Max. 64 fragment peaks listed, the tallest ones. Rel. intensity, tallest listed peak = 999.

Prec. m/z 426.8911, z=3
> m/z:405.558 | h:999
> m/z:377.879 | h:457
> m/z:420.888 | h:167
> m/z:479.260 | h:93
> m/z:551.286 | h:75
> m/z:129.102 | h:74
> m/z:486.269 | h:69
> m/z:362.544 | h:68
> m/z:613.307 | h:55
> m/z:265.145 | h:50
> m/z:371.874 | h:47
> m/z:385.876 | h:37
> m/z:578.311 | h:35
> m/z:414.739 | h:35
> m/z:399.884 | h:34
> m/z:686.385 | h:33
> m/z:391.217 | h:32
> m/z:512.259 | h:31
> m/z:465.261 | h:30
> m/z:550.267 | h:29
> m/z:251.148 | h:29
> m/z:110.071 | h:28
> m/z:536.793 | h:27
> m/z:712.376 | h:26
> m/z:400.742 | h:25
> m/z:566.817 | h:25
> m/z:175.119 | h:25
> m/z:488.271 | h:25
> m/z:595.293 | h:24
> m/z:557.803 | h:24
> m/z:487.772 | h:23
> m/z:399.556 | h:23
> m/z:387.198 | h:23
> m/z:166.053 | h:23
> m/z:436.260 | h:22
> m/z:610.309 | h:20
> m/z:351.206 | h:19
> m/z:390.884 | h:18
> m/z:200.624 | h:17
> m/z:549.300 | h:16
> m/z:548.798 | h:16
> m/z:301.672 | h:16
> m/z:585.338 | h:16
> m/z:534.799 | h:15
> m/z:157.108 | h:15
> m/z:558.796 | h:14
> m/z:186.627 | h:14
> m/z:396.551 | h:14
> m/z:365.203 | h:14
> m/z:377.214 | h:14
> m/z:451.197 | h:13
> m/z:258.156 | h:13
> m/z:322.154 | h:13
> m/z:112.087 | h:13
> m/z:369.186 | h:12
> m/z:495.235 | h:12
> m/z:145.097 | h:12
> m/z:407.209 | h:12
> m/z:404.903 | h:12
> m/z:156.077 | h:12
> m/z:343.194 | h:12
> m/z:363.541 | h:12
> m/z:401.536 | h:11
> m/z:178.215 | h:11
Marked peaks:
* 166.053 = y1
* 322.154 = y2
* 451.197 = y3
* 550.267 = y4
* 157.108 = b2²⁺
* 200.624 = b3²⁺
* 265.145 = b4²⁺
* 365.203 = b6²⁺
* 414.739 = b7²⁺
* 479.260 = b8²⁺
* 258.156 = y2-CH4SO
* 387.198 = y3-CH4SO
* 486.269 = y4-CH4SO
* 585.338 = y5-CH4SO
* 686.385 = y6-CH4SO
* 512.259 = b4-NH3
* 613.307 = b5-NH3
* 712.376 = b6-NH3
* 548.798 = b9-NH3²⁺
* 405.558 = precursor-CH4SO³⁺
* 420.888 = precursor-H2O³⁺
* 112.087 = immonium R-NH3
* 549.300 = b9-NH3²⁺ M+1
Possible peptides: {"RRSETVVERM[+15.9949]": "99%"}
PTMs: oxidation on M10
Monoisotopic mass: 1277.6510 Da
Mass error: +0.4 ppm
Bonds covered: 7 of 9
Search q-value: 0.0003
Species: Homo sapiens
Precursor neutral mass: 1277.651 Da

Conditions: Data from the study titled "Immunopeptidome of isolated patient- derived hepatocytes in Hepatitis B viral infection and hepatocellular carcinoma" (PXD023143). The sample derives from Homo sapiens. The sample: extract: HLA-I bound peptides (immunoprecipitation). The peptides were not produced by a protease digestion step. Instrument: Orbitrap Fusion Lumos; fragmentation: HCD.